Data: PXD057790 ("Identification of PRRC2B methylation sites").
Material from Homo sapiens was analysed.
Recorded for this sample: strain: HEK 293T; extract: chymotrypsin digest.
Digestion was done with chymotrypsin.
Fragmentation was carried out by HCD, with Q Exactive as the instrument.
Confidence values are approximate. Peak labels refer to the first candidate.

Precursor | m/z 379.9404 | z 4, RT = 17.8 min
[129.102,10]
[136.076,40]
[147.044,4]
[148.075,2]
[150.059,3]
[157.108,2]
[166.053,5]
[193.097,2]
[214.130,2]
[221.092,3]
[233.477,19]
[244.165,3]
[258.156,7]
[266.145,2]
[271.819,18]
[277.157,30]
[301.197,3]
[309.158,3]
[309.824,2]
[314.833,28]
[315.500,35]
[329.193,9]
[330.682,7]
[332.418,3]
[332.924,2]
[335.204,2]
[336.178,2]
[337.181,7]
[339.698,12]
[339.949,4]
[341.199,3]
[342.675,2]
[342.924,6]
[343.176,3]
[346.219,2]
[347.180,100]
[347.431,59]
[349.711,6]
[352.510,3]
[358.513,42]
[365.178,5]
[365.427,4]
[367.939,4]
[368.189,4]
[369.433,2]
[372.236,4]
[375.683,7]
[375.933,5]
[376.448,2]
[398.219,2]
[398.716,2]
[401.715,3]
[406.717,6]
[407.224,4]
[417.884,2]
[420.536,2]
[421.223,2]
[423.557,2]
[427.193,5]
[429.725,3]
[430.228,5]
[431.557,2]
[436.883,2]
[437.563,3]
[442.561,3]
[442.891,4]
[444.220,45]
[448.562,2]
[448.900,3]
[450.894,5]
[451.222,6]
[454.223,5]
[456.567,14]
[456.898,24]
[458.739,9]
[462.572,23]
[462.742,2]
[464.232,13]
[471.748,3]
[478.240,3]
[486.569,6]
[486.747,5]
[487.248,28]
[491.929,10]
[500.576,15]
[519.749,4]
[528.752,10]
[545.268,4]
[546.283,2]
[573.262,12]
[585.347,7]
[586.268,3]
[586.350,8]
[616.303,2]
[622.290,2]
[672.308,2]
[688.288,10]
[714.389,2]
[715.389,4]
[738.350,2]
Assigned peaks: y1 +M 150.059, y6^2+ 337.181, y7^3+ +R 277.157, y8^3+ +D 315.500, y9^3+ +E 358.513, y11^3+ +AD 420.536, b2 +RT 258.156, b3 +A 329.193, b4 +D 444.220, b5 +E 573.262, b6 +D 688.288, b11^3+ 437.563, b12^3+ +G 456.567, y7-NH3^2+ 406.717, y8-NH3^2+ 464.232, y9-NH3^2+ 528.752, y10-NH3^2+ 586.268, y12-NH3^2+ 672.308, b4-NH3 427.193, a3 301.197, a5 545.268, parent-NH3^4+ 375.683, parent-NH3^4+ isotope 375.933
Interpretation: RTADEDRGPRRGM, 99%
Mods: none; Formula: C58H101N25O21S; Calculated monoisotopic mass: 1515.7325 Da; Precursor mass error: +0.0 ppm; Explained intensity: 31%; From protein: Eukaryotic translation initiation factor 3 subunit A (EIF3A, Q14152); Species: Homo sapiens; Precursor neutral mass: 1515.732 Da; Specificity: one end was not made by the enzyme